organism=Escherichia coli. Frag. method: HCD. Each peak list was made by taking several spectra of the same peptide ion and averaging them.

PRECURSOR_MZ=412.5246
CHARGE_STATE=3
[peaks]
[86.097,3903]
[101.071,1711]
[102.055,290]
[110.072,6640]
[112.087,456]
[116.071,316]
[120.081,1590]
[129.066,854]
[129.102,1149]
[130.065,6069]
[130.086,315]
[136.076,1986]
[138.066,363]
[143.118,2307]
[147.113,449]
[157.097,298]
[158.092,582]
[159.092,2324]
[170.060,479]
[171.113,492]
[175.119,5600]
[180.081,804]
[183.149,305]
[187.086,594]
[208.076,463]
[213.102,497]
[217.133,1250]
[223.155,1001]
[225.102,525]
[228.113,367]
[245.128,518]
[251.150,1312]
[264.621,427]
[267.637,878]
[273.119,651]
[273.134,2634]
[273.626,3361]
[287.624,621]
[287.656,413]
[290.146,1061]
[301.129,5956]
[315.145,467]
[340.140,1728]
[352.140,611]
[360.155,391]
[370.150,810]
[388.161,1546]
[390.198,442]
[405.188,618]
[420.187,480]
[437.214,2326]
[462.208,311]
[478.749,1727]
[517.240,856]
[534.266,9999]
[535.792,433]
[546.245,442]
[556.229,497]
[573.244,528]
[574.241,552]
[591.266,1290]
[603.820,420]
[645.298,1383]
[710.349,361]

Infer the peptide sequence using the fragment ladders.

With m/z 412.5246 and charge 3+, the precursor has a neutral mass of 1234.552 Da.

y ions, from the C-terminus, starting at water plus a proton (19.018):
y1 175.119: +156.101 = R
y2 290.146: +115.027 = D
y3 437.214: +147.068 = F
y4 534.266: +97.052 = P
Difference between MH+ and the last y ion: 701.29 = an unresolved gap

b ladder, read from the N-terminal end, beginning with a proton (1.007):
b2 301.129: +300.122 = tentatively H + Y, or N + W, order unknown
b3 388.161: +87.032 = S
b4 574.241: +186.080 = W

Given the precursor mass, the b ion at 574.241 and the y ion at 534.266 break bonds that are 128.06 apart: Q

Sequence with mass gaps: [gap 300.122]SWQPFDR.

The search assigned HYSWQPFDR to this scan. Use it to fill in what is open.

300.122 = HY (calculated 300.122)
Total: 1234.552 Da calculated, 1234.552 Da from the precursor.

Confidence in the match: confident
Peak identities:
175.119,y1
290.146,y2
437.214,y3
534.266,y4
267.637,y4++
301.129,b2
388.161,b3
574.241,b4
287.624,b4++
158.092,y1-NH3
273.119,y2-NH3
420.187,y3-NH3
517.240,y4-NH3
645.298,y5-NH3
370.150,b3-H2O
556.229,b4-H2O
273.134,a2
546.245,a4
217.133,internal PF-CO
245.128,internal PF
315.145,internal WQ
360.155,internal PFD
101.071,imm. Q
110.072,imm. H
112.087,imm. R-NH3
120.081,imm. F
136.076,imm. Y
159.092,imm. W